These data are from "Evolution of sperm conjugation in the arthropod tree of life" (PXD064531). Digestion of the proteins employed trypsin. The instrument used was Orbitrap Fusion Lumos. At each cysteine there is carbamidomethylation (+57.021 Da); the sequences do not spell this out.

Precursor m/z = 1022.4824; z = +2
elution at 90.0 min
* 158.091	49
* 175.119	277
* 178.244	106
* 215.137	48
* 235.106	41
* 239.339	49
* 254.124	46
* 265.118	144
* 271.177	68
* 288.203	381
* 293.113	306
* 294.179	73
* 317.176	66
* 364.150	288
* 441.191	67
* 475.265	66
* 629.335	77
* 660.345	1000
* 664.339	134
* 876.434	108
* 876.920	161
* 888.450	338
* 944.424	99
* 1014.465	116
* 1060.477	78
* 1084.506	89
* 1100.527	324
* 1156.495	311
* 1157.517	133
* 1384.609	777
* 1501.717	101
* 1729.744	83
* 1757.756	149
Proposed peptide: YEAYFNRPDIDGWEIR - high, 90%
Mods: none; Formula: C94H130N24O28; Explained intensity: 73%; Bonds covered: 7 of 15; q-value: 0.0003; Neutral mass: 2042.950 Da; Stretches of unproven order: Y1-E2, Y4-R7, P8-D9, I10-D11, G12-E14
Peak labels: {"158.09": "y1-NH3", "175.12": "y1", "235.11": "internal-AY", "265.12": "a2", "271.18": "y2-NH3", "288.20": "y2", "293.11": "b2", "364.15": "b3", "660.35": "y5", "876.43": "y14^2", "888.45": "y7", "944.42": "b7", "1100.53": "y9", "1156.50": "b9", "1384.61": "b11"}